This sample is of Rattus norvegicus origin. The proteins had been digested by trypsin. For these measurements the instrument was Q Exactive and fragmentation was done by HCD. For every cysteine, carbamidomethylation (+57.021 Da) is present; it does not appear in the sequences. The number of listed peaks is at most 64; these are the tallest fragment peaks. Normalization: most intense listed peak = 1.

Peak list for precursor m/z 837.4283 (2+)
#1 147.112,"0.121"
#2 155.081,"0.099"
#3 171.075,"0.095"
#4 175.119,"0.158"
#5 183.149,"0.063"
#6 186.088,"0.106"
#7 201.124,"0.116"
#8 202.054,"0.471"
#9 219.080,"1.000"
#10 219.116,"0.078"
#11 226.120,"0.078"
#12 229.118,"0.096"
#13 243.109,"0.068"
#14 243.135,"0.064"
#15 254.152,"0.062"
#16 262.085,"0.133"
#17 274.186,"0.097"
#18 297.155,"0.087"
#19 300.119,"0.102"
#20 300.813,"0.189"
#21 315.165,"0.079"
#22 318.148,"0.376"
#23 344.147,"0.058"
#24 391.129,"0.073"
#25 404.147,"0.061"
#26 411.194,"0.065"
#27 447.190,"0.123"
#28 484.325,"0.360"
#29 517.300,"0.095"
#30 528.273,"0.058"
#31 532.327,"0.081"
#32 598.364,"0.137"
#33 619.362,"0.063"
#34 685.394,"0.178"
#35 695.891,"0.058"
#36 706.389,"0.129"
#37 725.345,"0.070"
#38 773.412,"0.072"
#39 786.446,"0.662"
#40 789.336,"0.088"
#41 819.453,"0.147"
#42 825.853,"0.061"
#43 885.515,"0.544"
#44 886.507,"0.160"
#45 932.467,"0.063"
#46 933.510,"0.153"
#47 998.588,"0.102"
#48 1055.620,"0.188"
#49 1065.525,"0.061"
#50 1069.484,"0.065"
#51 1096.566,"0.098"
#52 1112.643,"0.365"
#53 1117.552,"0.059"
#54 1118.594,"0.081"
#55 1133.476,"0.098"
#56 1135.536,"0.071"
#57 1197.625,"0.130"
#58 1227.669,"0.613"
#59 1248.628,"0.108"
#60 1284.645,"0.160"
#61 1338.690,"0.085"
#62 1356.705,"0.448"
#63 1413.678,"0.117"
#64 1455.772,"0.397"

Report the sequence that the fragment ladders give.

The neutral mass of the precursor (m/z 837.4283, 2+) is 1672.842 Da.

y ladder, read from the C-terminal end, beginning with water plus a proton (19.018):
y2 274.186: +255.168 = maybe R + V; order not shown
y4 484.325: +210.139 = maybe L/I + P; order not shown
y5 598.364: +114.039 = N
y6 685.394: +87.030 = S
y7 786.446: +101.052 = T
y8 885.515: +99.069 = V
y9 998.588: +113.073 = L/I
y10 1055.620: +57.032 = G
y11 1112.643: +57.023 = G
y12 1227.669: +115.026 = maybe D
y13 1356.705: +129.036 = E
y14 1455.772: +99.067 = V
Delta (MH+ - last y): 218.08 = maybe A + M(+15.99), or M + S; order not shown

We read the b series from the N-terminus, starting from a proton (1.007):
b2 219.080: +218.073 = maybe A + M(+15.99), or M + S; order not shown
b3 318.148: +99.068 = V
b4 447.190: +129.042 = E
b ion 789.336: +342.146 = an open gap

These steps get as far as <218.073>VE<115.026>GGLVTSN<210.139><255.168>, leaving the gaps open. Read L as L or I.

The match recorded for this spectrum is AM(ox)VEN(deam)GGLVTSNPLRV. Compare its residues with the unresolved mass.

AM(ox) accounts for the 218.073 gap (calc. 218.073).
N(deam) accounts for the 115.026 gap (calc. 115.027).
PL accounts for the 210.139 gap (calc. 210.137).
RV accounts for the 255.168 gap (calc. 255.170).
Total: 1672.845 Da calculated, 1672.842 Da from the precursor.

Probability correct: 99%
Annotated peaks:
m/z 219.080: b2
m/z 786.446: y7
m/z 1227.669: y12
m/z 885.515: y8
m/z 1356.705: y13
m/z 1455.772: y14
m/z 318.148: b3
m/z 1112.643: y11
m/z 484.325: y4
m/z 1055.620: y10
m/z 685.394: y6
m/z 598.364: y5
m/z 447.190: b4
m/z 201.124: int VT
m/z 998.588: y9
m/z 155.081: b2-64
m/z 274.186: y2
m/z 229.118: int VE
m/z 789.336: b8
m/z 1338.690: y13-18
m/z 725.345: b8-64
m/z 254.152: b3-64
m/z 344.147: int VEN(deam)